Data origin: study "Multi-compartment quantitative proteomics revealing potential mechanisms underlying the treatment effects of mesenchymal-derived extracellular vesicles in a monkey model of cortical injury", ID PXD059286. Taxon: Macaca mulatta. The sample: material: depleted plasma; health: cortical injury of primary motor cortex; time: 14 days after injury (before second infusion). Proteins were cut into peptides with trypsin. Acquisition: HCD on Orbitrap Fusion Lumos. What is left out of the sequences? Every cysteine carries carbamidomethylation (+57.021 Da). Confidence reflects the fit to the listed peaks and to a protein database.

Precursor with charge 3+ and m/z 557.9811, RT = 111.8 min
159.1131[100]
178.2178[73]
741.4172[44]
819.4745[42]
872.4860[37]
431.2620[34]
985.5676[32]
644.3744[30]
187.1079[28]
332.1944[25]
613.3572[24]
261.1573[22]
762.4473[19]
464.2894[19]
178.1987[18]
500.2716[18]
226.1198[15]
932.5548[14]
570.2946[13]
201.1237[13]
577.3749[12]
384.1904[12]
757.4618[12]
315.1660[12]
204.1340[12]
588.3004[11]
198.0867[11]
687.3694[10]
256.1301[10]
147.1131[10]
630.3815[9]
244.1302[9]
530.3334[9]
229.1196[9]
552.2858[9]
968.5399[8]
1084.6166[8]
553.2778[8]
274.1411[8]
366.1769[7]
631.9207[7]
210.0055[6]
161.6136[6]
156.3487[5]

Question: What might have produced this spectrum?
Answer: SVSVGSAVLDLNVVANK
Probability correct: 0.99

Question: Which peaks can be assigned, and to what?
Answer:
y1	147.1131
a2	159.1131
b2	187.1079
int(LD-CO)	201.1237
int(LD)	229.1196
y2-NH3	244.1302
b3-H2O	256.1301
y2	261.1573
b3	274.1411
y3-NH3	315.1660
y3	332.1944
y4	431.2620
y5	530.3334
b7-H2O	570.2946
b7	588.3004
y6	644.3744
b8	687.3694
y7	757.4618
y8	872.4860
y9-NH3	968.5399
y9	985.5676
Likely also present: KELELQIGNALFIGK, 3+, precursor 558.33. Ions: y2 204.1340, y4 464.2894, b4 500.2716, y5 577.3749, b5 613.3572, b6 741.4172, y8 819.4745, y9 932.5548